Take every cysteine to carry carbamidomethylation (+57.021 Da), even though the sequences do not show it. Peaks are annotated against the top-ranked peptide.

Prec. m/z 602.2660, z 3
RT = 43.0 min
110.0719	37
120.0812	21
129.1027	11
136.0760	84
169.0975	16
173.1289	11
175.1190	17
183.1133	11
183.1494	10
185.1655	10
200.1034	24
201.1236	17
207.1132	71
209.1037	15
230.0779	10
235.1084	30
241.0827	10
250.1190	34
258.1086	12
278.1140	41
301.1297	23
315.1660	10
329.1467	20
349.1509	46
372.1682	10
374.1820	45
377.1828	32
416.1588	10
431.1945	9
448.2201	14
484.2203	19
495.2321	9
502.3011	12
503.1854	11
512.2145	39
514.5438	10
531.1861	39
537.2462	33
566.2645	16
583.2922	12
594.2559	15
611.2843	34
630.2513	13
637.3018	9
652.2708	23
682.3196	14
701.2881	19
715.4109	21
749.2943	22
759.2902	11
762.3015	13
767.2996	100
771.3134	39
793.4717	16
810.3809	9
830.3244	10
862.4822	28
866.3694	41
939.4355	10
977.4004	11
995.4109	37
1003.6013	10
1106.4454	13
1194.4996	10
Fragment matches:
  374.1820 y3
  537.2462 y4
  652.2708 y5
  767.2996 y6
  866.3694 y7
  995.4109 y8
  1194.4996 y10
  235.1084 b2
  349.1509 b3
  512.2145 b4
  611.2843 b5
  682.3196 b6
  810.3809 b7
  749.2943 y6-H2O
  977.4004 y8-H2O
  1106.4454 y9-NH3
  594.2559 b5-NH3
  207.1132 a2
  484.2203 a4
  583.2922 a5
  200.1034 internal AQ
  209.1037 internal HA
  250.1190 internal YN-CO
  258.1086 internal QE
  278.1140 internal YN
  301.1297 internal YH
  329.1467 internal AQE
  372.1682 internal YHA
  377.1828 internal NYV
  416.1588 internal DYH
  448.2201 internal NYVA
  531.1861 internal DDYH
  110.0719 immonium H
  120.0812 immonium F
  136.0760 immonium Y
Candidates:
* AYNYVAQEVDDYHAF: 0.99
Modifications: none | Mass error: +1.2 ppm | From protein: UDP-glucose:glycoprotein glucosyltransferase 1 (UGGT1, Q9NYU2) | Residues: 554-568 | Residues the ladder does not order: A1-Y2, H13-F15

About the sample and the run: The sample was obtained from Homo sapiens. Fragmentation used: HCD.